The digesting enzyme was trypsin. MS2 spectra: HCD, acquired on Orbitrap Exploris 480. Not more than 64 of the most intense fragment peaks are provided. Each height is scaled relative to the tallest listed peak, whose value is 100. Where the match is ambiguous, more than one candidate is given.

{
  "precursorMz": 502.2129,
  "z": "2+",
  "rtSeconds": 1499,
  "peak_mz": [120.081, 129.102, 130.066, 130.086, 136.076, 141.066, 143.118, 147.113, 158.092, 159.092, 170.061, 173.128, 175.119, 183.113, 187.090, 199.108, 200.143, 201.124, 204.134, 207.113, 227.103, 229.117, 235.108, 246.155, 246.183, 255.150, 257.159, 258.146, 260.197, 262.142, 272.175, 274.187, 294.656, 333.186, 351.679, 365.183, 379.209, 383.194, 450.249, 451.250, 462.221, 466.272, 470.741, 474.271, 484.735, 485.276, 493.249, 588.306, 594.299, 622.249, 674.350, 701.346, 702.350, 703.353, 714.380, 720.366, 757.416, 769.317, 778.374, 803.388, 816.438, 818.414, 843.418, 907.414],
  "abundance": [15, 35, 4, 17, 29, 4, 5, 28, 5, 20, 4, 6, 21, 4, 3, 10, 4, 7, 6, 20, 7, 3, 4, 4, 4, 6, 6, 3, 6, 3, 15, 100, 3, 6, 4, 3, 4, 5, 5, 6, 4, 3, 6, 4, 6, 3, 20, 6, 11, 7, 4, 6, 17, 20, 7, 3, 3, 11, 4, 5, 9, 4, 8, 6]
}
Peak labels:
mz,ion
147.113,y1 +K
262.142,y2 +D
462.221,y4 +EA
622.249,y5 +C(+57.02)
769.317,y6 +F
235.108,b2 +AY
129.102,y1-H2O
130.086,y1-NH3
207.113,a2
120.081,imm F
136.076,imm Y
Assignment: AYFC(+57.02)EADK (prob. 0.95)
Modifications: carbamidomethylation on C4
Elemental formula: C44H62N10O15S
Calculated mass: 1002.4117 Da
Precursor error: -0.4 ppm
Matched intensity: 28%
Bonds covered: 5 of 7
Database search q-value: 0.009
Observed mass: 1002.411 Da
Residues the ladder does not order: A1-Y2, E5-A6